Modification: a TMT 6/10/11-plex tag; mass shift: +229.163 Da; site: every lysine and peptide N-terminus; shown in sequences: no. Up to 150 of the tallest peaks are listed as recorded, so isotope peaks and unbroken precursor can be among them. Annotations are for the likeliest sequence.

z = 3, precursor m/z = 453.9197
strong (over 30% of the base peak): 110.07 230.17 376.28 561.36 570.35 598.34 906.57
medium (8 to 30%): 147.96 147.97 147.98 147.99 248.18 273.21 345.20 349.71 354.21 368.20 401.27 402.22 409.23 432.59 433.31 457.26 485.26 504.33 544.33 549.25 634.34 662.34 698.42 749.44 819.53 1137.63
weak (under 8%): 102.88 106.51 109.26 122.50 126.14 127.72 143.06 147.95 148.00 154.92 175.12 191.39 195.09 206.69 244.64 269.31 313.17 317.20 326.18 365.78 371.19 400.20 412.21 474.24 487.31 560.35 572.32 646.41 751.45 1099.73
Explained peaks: 376.28 [y1] | 504.33 [y2] | 561.36 [y3] | 698.42 [y4] | 349.71 [y4^2+] | 345.20 [b1] | 402.22 [b2] | 549.25 [b3] | 662.34 [b4] | 400.20 [b5^2+] | 487.31 [y2-17] | 544.33 [y3-17] | 485.26 [b3-64] | 598.34 [b4-64] | 317.20 [a1] | 634.34 [a4] | 432.59 [p-64^3+] | 110.07 [H immonium] | 230.17 [whole tag]
Match: DGM(ox)LHGQK (prob. 99%)
Molecular formula: C52[13C]8H100N14[15N]2O17S
Error: -0.7 ppm
Bonds covered: 7 of 7
Stretches of unproven order: none

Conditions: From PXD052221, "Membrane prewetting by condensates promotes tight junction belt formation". The sample was taken from Canis lupus familiaris. Experimental condition: strain: MDCK-II. Proteins were subjected to digestion with trypsin. Instrument: Orbitrap Fusion Lumos.